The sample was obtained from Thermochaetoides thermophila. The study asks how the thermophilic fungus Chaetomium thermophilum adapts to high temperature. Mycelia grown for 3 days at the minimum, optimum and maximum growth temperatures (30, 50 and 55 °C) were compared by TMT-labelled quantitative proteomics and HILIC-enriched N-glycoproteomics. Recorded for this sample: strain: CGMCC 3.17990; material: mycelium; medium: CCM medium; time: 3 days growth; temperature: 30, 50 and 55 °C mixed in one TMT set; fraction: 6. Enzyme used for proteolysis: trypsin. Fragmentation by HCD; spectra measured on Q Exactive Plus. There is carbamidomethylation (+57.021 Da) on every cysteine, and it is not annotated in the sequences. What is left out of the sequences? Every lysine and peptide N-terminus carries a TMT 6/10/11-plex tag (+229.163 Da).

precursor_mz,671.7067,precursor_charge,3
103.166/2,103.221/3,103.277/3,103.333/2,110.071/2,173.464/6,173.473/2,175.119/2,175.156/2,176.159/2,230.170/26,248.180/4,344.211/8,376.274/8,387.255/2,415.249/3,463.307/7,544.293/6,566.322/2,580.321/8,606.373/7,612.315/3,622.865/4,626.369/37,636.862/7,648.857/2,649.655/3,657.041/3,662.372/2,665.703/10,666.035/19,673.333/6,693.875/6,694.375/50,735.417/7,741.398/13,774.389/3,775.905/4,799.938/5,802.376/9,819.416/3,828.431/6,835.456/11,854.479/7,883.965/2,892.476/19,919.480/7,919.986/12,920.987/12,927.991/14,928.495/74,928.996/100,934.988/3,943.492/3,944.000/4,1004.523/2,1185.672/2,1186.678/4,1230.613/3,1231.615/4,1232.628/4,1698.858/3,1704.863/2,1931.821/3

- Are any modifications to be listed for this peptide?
  The answer is no.

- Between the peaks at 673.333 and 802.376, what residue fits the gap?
  Between the peaks lies a gap of 129.043, matching glutamate (E), for which the residue mass is 129.043.

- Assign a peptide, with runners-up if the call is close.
  1) NAEEEKIDYSK [0.99]

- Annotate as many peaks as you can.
  cleaved tag 230.170; b1 344.211; y1 376.274; a2 387.255; b2 415.249; y2 463.307; b3 544.293; b6^2 580.321; y6^2 606.373; y3 626.369; b7^2 636.862; y7-17^2 662.372; parent-18^3 665.703; parent-17^3 666.035; b4 673.333; b8^2 694.375; y8^2 735.417; y4 741.398; b9^2 775.905; y9^2 799.938; b5 802.376; b10^2 819.416; y10^2 835.456; y5 854.479